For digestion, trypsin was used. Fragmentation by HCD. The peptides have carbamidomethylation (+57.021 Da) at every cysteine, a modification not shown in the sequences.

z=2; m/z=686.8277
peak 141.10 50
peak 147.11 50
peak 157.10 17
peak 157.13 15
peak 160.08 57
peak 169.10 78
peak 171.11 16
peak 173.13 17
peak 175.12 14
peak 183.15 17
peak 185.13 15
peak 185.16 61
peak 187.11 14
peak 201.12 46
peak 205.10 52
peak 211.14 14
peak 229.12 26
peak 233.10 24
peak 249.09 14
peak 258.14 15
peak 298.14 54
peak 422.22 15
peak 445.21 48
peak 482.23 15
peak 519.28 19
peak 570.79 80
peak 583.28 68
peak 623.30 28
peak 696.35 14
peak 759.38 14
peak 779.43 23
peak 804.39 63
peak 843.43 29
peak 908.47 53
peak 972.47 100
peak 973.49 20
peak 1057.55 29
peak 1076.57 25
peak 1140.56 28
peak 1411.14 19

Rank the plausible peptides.
1) MTPAEFITM(+15.99)TSK: 99%

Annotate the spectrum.
147.11 → y1
482.23 → y4
583.28 → y5
843.43 → y7
422.22 → y7(2+)
972.47 → y8
1140.56 → y10
570.79 → y10(2+)
233.10 → b2
519.28 → y5-CH4SO
779.43 → y7-CH4SO
908.47 → y8-CH4SO
205.10 → a2
298.14 → int(PAE)
445.21 → int(PAEF)